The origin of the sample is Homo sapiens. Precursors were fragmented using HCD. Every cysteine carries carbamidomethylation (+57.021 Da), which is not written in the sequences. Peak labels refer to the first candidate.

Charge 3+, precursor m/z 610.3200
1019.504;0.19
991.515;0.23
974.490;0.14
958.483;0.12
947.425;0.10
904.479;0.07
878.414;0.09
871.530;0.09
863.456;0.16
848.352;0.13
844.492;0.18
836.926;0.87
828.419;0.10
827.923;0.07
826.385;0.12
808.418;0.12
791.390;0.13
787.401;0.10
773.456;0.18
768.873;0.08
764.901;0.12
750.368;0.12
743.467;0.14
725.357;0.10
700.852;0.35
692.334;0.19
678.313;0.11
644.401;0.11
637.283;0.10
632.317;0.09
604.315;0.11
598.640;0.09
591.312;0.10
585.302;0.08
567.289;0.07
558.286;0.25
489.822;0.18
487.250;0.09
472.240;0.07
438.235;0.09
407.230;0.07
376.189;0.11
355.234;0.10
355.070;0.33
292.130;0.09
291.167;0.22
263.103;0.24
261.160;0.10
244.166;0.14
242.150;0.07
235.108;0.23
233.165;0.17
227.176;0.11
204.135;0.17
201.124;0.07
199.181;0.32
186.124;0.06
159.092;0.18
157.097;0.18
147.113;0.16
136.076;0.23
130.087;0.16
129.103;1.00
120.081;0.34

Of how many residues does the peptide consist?
17 amino acid residues.

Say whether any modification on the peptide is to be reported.
No, none to report.

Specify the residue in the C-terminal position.
Lysine [K].

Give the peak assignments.
y(1) (147.113), y(2) (204.135), y(3) (291.167), y(4) (438.235), y(5) (585.302), y(7) (787.401), y(12)(2+) (700.852), y(13)(2+) (764.901), y(14)(2+) (808.418), y(15)(2+) (836.926), y(15)(3+) (558.286), y(16)(3+) (591.312), b(2) (157.097), b(9)(2+) (472.240), y(1)-NH3 (130.087), y(5)-H2O (567.289), y(12)-NH3(2+) (692.334), y(15)-H2O(2+) (827.923), y(15)-NH3(2+) (828.419), a(2) (129.103), a(3) (186.124), parent-H2O(3+) (604.315), int(VT) (201.124), int(FS) (235.108), int(FSG) (292.130), immonium F (120.081), immonium W (159.092)

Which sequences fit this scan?
GVGSKGWRDVTTFFSGK (prob. 0.99)